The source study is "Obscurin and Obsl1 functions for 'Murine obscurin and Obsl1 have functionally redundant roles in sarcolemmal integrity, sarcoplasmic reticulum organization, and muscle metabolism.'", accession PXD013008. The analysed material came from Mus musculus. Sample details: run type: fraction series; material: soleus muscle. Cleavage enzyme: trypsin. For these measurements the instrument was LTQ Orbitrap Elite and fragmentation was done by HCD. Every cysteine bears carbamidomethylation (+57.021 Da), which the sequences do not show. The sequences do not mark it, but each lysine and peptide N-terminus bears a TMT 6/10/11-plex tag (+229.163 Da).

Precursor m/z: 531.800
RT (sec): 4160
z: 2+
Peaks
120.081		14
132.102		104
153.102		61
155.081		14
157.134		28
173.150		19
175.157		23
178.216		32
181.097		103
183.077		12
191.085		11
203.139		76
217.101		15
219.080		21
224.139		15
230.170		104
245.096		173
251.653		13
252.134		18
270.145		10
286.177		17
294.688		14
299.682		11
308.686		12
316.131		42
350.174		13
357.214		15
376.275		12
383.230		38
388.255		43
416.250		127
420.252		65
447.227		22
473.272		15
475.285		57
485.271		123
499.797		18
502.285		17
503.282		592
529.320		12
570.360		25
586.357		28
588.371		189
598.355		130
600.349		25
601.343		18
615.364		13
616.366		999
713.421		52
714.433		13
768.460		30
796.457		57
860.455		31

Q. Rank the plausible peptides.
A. WSLPM(ox)AL 90%

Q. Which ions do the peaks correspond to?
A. 616.366 b3, 503.282 b2, 588.371 a3, 245.096 int PM(ox), 598.355 b3-H2O, 416.250 b1, 485.271 b2-H2O, 132.102 y1, 230.170 tag ion, 203.139 y2, 475.285 a2, 796.457 b5-CH4SO, 713.421 b4, 388.255 a1, 316.131 int PM(ox)A, 383.230 y4-CH4SO, 860.455 b5, 447.227 y4, 219.080 int M(ox)A, 499.797 prec-CH4SO 2+, 286.177 y3-CH4SO, 217.101 int PM(ox)-CO, 350.174 y3, 191.085 int M(ox)A-CO